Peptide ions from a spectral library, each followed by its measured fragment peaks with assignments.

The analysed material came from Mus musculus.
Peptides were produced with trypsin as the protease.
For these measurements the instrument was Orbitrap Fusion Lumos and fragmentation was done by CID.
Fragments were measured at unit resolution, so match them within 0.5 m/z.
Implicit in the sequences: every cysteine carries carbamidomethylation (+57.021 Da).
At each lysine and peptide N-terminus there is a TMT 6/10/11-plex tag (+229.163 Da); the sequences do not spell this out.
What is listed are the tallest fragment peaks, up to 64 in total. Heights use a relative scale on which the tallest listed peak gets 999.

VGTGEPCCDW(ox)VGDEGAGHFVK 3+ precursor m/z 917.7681
765.12: 999
1205.44: 918 b9
673.23: 808 b5 or y11^2
1206.47: 588 b9 isotope
622.37: 540 y3
1245.62: 419 y10
623.41: 400
1188.67: 391 y9 or b20^2
1065.65: 373 b18^2
475.31: 364 y2
1040.22: 334 y16^2
885.36: 334
816.50: 304 y5
1246.56: 283 y10 isotope
376.24: 280 y1
771.93: 278
674.31: 272
1212.27: 251 y20^2
944.48: 244 y7
1139.12: 241 b19^2
528.54: 205
537.46: 201 y8^2
1506.60: 195 b11
1051.70: 193
887.47: 192 y6
896.69: 181
766.07: 179
1678.66: 177 b13
472.95: 175 y7^2
820.74: 170
1679.66: 170 b13 isotope
1130.34: 157
1507.71: 155 b11 isotope
1189.51: 151
774.43: 149
773.82: 141
759.41: 135 y4
869.40: 134 y6-H2O
745.22: 134
817.52: 133 y5 isotope
1125.55: 133
1407.60: 126 b10
1073.57: 124 y8
1299.21: 124
879.44: 122
1298.30: 118
1207.45: 115
645.34: 112 a5
890.97: 107
1140.06: 105
881.68: 102
1090.48: 99 b8
831.55: 99 y13^2
906.03: 97
1066.30: 92
1133.59: 87
1074.62: 86 y8 isotope
1031.60: 85
735.26: 83
1297.25: 82
852.95: 82
930.38: 81 b7
544.18: 80 b4
1040.94: 78
Probability correct: 90%

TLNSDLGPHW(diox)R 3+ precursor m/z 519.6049
399.25: 999 y6^2
760.35: 670 b5
314.20: 296 y4^2
627.25: 201 y4
342.67: 199 y5^2
684.25: 199 y5
761.37: 177 b5 isotope
513.59: 153 parent-H2O^3
510.82: 145
429.09: 106
873.43: 81 b6
530.16: 74 y3
685.26: 71 y5 isotope
265.61: 63 y3^2
507.86: 62
558.33: 58 b3
487.38: 54
393.15: 53 y2
930.43: 53 b7
728.38: 48
857.42: 45
503.95: 43
501.73: 42
444.36: 42 b2
390.31: 41
628.18: 39 y4 isotope
505.02: 38
498.35: 37
797.37: 36 y6
500.29: 36 y8^2
600.29: 35
681.86: 33
582.97: 32 b9^2
437.41: 30
458.86: 30
701.46: 29
376.20: 26
408.96: 24
759.56: 23
400.26: 23
489.72: 23
324.98: 22
559.42: 22 b3 isotope
510.11: 22
456.61: 22
645.35: 21 b4
502.73: 21
691.70: 21
529.13: 20
439.27: 20
591.30: 18
311.07: 18
465.86: 18
488.58: 18
505.92: 17
549.25: 17
305.13: 17
491.30: 17
483.37: 17
606.43: 17
405.34: 16
274.00: 16
512.57: 16
293.04: 15
Probability correct: 90%